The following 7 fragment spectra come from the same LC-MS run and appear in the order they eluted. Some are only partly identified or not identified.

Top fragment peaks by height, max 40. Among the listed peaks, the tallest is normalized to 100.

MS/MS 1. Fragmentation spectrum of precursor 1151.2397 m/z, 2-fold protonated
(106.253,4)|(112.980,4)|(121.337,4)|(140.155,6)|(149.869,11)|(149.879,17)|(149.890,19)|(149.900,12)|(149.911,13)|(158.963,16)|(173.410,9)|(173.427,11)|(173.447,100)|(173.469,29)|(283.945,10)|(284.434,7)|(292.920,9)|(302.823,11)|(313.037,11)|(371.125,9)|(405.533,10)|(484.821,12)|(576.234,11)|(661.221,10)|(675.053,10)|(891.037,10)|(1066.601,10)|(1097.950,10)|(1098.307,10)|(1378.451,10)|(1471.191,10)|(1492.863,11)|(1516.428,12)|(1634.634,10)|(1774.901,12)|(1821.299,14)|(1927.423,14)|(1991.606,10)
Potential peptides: unidentified

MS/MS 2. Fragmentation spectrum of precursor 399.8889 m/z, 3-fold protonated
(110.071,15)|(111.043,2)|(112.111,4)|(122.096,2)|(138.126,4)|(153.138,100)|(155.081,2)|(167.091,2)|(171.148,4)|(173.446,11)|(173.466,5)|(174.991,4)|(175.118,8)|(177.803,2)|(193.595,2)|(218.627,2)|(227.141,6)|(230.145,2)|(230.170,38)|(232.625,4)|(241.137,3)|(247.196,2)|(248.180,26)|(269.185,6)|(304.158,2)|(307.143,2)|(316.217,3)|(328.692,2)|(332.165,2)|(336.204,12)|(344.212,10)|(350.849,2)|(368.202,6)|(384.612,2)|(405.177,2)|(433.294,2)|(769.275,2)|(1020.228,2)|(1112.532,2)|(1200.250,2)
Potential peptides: no peptide assigned

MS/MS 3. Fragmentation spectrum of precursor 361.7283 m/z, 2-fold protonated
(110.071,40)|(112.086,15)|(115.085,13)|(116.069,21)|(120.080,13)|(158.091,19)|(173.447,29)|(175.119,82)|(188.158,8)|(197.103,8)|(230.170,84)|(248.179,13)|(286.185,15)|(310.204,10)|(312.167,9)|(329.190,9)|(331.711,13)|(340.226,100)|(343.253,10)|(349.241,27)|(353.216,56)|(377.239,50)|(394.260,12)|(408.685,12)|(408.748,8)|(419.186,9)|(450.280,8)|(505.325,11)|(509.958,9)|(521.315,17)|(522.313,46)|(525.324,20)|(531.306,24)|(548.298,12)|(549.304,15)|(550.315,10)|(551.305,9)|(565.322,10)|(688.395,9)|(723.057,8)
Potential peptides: no peptide assigned

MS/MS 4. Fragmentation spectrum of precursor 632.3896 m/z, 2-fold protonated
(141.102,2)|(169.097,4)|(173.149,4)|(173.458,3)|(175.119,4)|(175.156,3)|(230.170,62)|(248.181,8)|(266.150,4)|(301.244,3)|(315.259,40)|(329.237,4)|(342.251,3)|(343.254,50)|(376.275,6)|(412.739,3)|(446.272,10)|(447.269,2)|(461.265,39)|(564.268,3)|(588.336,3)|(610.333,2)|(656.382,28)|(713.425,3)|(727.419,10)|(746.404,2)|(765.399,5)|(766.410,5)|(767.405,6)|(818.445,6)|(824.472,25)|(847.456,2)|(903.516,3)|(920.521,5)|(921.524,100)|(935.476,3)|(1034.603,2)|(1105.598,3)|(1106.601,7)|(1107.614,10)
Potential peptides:
1. (tmt)-LPPYSTK(tmt) (prob. 55%)
Interpreted peaks: 921.524 is y6; 230.170 is tag ion; 343.254 is b1; 315.259 is a1; 461.265 is y6++; 824.472 is y5; 727.419 is y4; 376.275 is y1; 412.739 is y5++; 903.516 is y6-H2O

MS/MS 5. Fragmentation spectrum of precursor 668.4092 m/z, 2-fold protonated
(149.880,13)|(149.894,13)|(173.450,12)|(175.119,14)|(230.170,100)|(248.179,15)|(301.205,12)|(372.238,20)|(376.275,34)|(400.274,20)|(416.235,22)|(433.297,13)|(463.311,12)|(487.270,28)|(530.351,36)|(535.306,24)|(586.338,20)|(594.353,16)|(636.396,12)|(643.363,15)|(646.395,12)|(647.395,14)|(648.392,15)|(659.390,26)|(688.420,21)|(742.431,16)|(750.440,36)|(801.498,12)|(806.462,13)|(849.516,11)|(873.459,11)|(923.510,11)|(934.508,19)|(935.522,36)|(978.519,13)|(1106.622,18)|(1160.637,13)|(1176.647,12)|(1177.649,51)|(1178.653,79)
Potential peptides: unknown

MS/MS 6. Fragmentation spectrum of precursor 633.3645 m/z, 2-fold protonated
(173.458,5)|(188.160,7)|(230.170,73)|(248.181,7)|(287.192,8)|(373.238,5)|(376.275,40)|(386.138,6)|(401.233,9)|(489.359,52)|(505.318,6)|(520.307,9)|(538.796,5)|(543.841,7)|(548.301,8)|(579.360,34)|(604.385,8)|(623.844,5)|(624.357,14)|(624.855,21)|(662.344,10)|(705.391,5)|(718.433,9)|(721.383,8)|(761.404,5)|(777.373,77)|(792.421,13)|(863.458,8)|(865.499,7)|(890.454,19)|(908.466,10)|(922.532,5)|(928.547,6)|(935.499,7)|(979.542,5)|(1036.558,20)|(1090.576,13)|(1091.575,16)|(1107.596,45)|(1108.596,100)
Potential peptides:
1. (tmt)-GNFNDIK(tmt) (prob. 95%)
Elemental formula: C51[13C]8H94N12[15N]2O16; Explained intensity: 52%; Order not shown by the fragments: none
Interpreted peaks: 777.373 is b5; 230.170 is tag ion; 489.359 is y2; 376.275 is y1; 624.855 is precursor-NH3++; 890.454 is b6; 624.357 is precursor-H2O++; 662.344 is b4; 401.233 is b2; 718.433 is y4; 520.307 is a3; 548.301 is b3; 287.192 is b1; 604.385 is y3; 865.499 is y5; 373.238 is a2; 979.542 is y6

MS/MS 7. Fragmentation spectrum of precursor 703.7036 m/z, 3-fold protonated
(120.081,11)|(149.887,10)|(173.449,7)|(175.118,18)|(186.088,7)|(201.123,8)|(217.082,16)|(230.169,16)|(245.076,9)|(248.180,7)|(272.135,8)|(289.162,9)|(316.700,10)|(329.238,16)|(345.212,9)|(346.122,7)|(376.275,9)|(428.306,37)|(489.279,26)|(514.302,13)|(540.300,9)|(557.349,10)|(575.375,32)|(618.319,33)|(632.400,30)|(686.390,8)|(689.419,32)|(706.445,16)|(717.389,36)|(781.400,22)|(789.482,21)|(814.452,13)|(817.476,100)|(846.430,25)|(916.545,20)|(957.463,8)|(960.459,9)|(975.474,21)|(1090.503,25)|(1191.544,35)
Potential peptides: unidentified
Part of the spectrum fits: (tmt)-VVFGGQVTDEEVESLNR (3+, m/z 703.03): 175.118 is y1; 289.162 is y2; 428.306 is b2; 489.279 is y4; 575.375 is b3; 618.319 is y5; 632.400 is b4; 689.419 is b5; 717.389 is y6; 817.476 is b6; 846.430 is y7; 916.545 is b7; 975.474 is y8; 1090.503 is y9; 1191.544 is y10

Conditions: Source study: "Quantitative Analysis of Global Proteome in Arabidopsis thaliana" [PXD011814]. The sample material stems from Arabidopsis thaliana. Conditions of this sample: material: seedling. Enzyme used for proteolysis: trypsin. Mass spectrometer: Q Exactive. Fragmentation method: HCD.